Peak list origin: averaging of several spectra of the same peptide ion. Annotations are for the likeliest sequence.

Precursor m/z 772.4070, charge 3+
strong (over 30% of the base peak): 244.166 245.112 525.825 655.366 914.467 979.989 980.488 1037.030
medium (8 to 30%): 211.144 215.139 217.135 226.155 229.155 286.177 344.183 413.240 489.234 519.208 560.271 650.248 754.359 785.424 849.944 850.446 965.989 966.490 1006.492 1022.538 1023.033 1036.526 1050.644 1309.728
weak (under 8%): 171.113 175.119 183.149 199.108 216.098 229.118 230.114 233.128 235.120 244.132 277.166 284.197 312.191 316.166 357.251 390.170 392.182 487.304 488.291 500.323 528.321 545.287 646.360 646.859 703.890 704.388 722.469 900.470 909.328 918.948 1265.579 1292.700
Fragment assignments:
244.17  y2
357.25  y3
488.29  y4
1006.49  y8
1265.58  y11
1050.64  b9
525.83  b9++
1309.73  b12
655.37  b12++
703.89  b13++
785.42  b14++
849.94  b15++
914.47  b16++
979.99  b17++
1036.53  b18++
226.16  y2-H2O
722.47  b6-NH3
1292.70  b12-NH3
646.36  b12-H2O++
646.86  b12-NH3++
171.11  int. TP-CO
183.15  int. IP-CO
199.11  int. TP
211.14  int. IP
215.14  int. IT
312.19  int. ITP
390.17  int. PYE
519.21  int. PYEE
650.25  int. PYEEM
704.39  b13++ M+1
850.45  b15++ M+1
980.49  b17++ M+1
1037.03  b18++ M+1
Candidate peptides:
#1 RRLVITPVDGSDPYEEMIPK, 90%
Mods: none; Chemical formula: C102H167N27O32S; Theoretical neutral mass: 2314.1991 Da; Matched intensity: 66%; Bonds covered: 8 of 19; Source protein: DNA-directed RNA polymerase subunit beta' (rpoC, P0A8T7); Order not fixed by the main ion series: R1-D9, G10-D12, P19-K20

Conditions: Sample species: Escherichia coli. The peptide ions were fragmented by HCD.